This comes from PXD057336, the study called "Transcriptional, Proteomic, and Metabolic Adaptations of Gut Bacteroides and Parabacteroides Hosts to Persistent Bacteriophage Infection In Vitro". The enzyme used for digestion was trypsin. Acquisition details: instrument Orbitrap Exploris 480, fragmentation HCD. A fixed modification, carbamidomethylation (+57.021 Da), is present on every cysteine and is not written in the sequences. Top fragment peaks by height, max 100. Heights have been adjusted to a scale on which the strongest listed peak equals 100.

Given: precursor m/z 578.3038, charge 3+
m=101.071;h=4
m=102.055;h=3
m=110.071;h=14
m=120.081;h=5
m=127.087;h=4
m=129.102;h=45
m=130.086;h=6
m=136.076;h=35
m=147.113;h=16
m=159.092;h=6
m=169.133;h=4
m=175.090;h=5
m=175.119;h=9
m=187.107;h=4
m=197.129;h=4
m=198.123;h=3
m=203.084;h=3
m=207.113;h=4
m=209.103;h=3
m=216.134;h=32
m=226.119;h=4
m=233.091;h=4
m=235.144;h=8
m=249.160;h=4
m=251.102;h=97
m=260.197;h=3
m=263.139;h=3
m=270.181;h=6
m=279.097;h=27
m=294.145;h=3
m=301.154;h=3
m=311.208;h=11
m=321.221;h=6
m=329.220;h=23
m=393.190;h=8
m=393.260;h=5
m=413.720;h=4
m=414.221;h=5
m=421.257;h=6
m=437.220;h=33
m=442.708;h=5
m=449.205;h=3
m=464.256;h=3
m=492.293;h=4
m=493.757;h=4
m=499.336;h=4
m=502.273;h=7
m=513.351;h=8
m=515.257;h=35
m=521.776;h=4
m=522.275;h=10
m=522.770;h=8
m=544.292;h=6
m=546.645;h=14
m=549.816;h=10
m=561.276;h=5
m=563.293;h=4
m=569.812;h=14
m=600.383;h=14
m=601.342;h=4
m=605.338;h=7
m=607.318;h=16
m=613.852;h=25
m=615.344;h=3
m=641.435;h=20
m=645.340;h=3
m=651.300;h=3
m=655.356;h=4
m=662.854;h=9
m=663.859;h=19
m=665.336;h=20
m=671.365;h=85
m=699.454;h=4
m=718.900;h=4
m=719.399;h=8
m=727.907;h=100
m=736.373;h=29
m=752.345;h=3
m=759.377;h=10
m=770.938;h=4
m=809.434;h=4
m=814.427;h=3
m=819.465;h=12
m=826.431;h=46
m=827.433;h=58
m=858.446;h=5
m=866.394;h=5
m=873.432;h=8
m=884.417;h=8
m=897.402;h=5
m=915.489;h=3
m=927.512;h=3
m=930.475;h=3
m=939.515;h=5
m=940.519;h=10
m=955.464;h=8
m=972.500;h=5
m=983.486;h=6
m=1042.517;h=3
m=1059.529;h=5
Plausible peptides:
1. DYIDQNREVSPLRK (very strong)
Error: -0.5 ppm
Cleavages seen: 8 of 13
Fragment assignments: 727.907 is y12^2+ | 251.102 is a2 | 671.365 is y11^2+ | 129.102 is y1-18 | 136.076 is immonium Y | 279.097 is b2 | 613.852 is y10^2+ | 147.113 is y1 | 600.383 is y5 | 662.854 is y11-17^2+ | 513.351 is y4 | 719.399 is y12-17^2+ | 605.338 is y10-17^2+ | 130.086 is y1-17 | 101.071 is immonium Q | 718.900 is y12-18^2+ | 699.454 is y6 | 809.434 is y13^2+ | 102.055 is immonium E